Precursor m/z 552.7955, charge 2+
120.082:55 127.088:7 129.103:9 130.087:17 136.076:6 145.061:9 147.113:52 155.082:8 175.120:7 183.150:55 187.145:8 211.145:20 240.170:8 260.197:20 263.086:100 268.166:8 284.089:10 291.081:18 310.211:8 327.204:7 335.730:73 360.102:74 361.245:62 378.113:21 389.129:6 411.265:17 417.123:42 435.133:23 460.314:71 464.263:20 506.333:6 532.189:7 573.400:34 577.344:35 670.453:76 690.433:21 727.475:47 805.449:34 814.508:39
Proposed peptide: C[Pyro-carbamidomethyl]FSGPIVTLK
Confidence: 75%
Labelled peaks:
120.082	immonium F
127.088	int GP-CO
129.103	y1-H2O
130.087	y1-NH3
145.061	int SG
147.113	y1
155.082	int GP
183.150	int PI-CO
211.145	int PI
260.197	y2
263.086	a2
268.166	int GPI
291.081	b2
310.211	int PIV
335.730	y6^2
360.102	b3-H2O
361.245	y3
378.113	b3
411.265	int PIVT
417.123	b4-H2O
435.133	b4
460.314	y4
532.189	b5
573.400	y5
670.453	y6
727.475	y7
814.508	y8

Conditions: Sampled organism(s): Arabidopsis thaliana. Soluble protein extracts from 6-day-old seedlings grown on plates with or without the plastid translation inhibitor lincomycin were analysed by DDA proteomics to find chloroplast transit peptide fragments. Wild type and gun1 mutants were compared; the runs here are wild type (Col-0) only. The sample: strain: Col-0; genotype: wild type; material: seedlings (cotyledons); treatment: none (no lincomycin); time: 6 days after sowing; extract: soluble protein fraction. Proteins were proteolysed with trypsin. MS/MS acquired on Q Exactive.